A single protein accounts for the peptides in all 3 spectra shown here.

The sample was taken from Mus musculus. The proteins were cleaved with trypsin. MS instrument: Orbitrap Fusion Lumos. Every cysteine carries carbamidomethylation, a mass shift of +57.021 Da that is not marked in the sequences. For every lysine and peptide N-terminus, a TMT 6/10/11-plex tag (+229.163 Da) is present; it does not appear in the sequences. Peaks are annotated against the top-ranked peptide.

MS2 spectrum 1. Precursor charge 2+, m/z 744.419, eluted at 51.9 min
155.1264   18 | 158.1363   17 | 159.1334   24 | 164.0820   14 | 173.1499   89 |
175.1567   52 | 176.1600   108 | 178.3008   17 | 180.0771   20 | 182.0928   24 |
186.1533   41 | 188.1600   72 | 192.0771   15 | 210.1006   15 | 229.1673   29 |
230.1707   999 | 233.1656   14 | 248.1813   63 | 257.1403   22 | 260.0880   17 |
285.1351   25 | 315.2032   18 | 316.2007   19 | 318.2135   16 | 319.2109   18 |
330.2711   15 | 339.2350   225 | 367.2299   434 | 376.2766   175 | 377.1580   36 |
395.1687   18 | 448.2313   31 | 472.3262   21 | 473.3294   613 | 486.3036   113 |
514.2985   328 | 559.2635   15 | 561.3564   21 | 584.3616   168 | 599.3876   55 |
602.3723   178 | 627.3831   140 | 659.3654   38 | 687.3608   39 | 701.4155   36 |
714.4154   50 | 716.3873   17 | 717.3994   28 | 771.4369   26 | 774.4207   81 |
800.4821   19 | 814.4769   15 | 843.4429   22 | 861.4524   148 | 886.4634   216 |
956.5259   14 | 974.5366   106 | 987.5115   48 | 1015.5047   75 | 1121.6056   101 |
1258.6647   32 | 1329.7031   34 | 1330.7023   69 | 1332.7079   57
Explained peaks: 376.2766: y1, 473.3294: y2, 602.3723: y3, 717.3994: y4, 774.4207: y5, 861.4524: y6, 974.5366: y7, 1121.6056: y8, 367.2299: b1, 514.2985: b2, 627.3831: b3, 714.4154: b4, 771.4369: b5, 886.4634: b6, 1015.5047: b7, 584.3616: y3-H2O, 843.4429: y6-H2O, 956.5259: y7-H2O, 339.2350: a1, 486.3036: a2, 599.3876: a3, 987.5115: a7, 260.0880: int(SGD), 230.1707: tag ion
Proposed sequence: HFISGDEPK [99%]

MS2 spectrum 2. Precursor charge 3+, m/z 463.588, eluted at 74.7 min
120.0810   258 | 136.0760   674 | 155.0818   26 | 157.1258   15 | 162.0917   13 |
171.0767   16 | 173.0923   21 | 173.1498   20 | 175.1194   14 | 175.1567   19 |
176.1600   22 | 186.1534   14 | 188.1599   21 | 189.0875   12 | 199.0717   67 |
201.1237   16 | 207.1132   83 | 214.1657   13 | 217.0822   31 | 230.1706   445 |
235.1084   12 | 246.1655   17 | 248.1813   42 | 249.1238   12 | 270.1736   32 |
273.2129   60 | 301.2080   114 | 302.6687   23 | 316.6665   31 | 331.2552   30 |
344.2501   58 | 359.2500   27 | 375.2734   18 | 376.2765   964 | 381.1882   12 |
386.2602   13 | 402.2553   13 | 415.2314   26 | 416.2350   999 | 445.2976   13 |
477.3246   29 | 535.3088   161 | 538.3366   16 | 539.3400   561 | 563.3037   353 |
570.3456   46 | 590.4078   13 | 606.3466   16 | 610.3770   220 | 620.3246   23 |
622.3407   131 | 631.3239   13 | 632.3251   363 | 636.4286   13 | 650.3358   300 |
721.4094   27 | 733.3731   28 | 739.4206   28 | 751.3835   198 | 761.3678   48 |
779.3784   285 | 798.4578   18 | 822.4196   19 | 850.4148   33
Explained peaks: 376.2765: y1, 539.3400: y2, 270.1736: y2(2+), 610.3770: y3, 739.4206: y4, 301.2080: b1, 416.2350: b2, 563.3037: b3, 650.3358: b4, 779.3784: b5, 850.4148: b6, 359.2500: y1-NH3, 721.4094: y4-H2O, 632.3251: b4-H2O, 761.3678: b5-H2O, 273.2129: a1, 535.3088: a3, 622.3407: a4, 751.3835: a5, 822.4196: a6, 189.0875: int(SE-CO), 199.0717: int(SE-H2O), 207.1132: int(FS-CO), 217.0822: int(SE), 235.1084: int(FS), 120.0810: imm. F, 136.0760: imm. Y, 230.1706: tag ion
Proposed sequence: ADFSEAYK [99%]

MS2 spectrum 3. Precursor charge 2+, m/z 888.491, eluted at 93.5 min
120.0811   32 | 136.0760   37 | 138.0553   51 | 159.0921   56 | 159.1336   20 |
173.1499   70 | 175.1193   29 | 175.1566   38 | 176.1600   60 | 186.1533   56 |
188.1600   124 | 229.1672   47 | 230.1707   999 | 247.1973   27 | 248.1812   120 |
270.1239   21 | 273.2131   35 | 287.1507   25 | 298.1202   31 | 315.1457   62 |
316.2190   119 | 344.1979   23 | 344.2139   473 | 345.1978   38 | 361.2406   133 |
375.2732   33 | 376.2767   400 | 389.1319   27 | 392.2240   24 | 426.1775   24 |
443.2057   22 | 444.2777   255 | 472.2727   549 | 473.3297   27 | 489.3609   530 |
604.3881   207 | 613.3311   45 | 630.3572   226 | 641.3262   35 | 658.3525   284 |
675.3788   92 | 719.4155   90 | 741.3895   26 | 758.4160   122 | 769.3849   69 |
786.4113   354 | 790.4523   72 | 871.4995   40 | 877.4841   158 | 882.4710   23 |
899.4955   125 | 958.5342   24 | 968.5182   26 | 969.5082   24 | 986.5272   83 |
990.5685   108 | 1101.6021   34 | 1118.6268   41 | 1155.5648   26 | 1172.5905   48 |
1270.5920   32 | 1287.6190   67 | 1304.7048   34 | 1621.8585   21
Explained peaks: 376.2767: y1, 489.3609: y2, 604.3881: y3, 719.4155: y4, 790.4523: y5, 877.4841: y6, 990.5685: y7, 1118.6268: y8, 1304.7048: y9, 344.2139: b1, 472.2727: b2, 658.3525: b3, 786.4113: b4, 899.4955: b5, 986.5272: b6, 1172.5905: b8, 1287.6190: b9, 1101.6021: y8-NH3, 641.3262: b3-NH3, 769.3849: b4-NH3, 882.4710: b5-NH3, 968.5182: b6-H2O, 969.5082: b6-NH3, 1155.5648: b8-NH3, 1270.5920: b9-NH3, 316.2190: a1, 444.2777: a2, 630.3572: a3, 758.4160: a4, 871.4995: a5, 958.5342: a6, 287.1507: int(QW-CO), 315.1457: int(QW), 389.1319: int(SADD), 443.2057: int(QWQ), 159.0921: imm. W, 230.1707: tag ion
Proposed sequence: NQWQLSADDLK [99%]

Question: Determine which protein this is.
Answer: 2',3'-cyclic-nucleotide 3'-phosphodiesterase (Cnp, P16330).

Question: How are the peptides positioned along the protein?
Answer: ADFSEAYK (94-101), NQWQLSADDLK (164-174), HFISGDEPK (224-232).

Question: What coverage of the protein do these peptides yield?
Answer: 7%, that is 28 of 420 residues.